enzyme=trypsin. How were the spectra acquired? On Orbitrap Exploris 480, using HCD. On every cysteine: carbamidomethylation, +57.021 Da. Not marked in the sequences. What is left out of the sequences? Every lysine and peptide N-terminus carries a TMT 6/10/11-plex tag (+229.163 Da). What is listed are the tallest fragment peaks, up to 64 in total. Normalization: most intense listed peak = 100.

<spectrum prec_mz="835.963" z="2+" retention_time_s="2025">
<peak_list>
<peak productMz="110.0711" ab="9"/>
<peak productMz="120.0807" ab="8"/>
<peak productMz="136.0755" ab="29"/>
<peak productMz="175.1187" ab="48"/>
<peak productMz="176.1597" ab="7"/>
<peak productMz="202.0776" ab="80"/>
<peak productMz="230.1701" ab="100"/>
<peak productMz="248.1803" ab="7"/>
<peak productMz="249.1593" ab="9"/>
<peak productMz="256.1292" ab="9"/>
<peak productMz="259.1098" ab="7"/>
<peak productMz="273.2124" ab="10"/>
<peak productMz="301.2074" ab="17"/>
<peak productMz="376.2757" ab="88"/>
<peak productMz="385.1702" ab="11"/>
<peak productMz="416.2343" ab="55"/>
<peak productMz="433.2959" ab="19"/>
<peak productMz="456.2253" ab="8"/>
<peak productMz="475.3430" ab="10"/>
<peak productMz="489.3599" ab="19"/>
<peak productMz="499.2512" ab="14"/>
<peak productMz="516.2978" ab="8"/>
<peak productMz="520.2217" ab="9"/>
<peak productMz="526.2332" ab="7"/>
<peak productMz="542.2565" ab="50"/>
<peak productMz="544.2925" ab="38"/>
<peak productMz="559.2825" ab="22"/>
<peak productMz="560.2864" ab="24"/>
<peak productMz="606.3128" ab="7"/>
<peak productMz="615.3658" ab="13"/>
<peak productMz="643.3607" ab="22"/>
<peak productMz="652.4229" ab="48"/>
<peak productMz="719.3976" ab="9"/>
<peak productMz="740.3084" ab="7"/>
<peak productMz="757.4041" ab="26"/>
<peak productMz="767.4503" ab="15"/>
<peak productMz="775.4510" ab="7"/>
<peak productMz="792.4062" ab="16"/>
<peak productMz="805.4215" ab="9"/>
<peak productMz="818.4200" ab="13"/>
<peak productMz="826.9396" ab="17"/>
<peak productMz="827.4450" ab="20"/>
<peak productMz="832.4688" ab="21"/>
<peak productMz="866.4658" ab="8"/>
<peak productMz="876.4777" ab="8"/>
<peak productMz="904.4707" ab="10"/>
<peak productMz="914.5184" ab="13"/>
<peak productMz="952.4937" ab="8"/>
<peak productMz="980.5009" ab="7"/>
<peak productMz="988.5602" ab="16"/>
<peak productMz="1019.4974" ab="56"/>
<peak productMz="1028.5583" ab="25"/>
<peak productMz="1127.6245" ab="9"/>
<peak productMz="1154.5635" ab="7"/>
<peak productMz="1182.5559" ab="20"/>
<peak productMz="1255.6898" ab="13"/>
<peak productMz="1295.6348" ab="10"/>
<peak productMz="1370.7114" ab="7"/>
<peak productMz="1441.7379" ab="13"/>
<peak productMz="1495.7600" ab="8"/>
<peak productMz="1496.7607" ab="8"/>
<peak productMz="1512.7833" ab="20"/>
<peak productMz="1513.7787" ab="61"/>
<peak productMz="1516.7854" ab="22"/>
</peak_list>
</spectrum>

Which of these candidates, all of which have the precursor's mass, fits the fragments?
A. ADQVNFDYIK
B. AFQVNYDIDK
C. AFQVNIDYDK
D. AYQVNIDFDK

A, that is, ADQVNFDYIK. b and y ion matches: 18 for A, 5 for B, 4 for C and 5 for D.

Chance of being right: 0.99
Identified fragments:
120.0807  Imm-F
136.0755  Imm-Y
230.1701  intact tag
273.2124  a1
301.2074  b1
376.2757  y1
416.2343  b2
489.3599  y2
516.2978  a3
544.2925  b3
615.3658  a4
643.3607  b4
652.4229  y3
757.4041  b5
767.4503  y4
827.4450  prec-NH3^2
876.4777  a6
904.4707  b6
914.5184  y5
1019.4974  b7
1028.5583  y6
1127.6245  y7
1154.5635  a8
1182.5559  b8
1255.6898  y8
1295.6348  b9
1370.7114  y9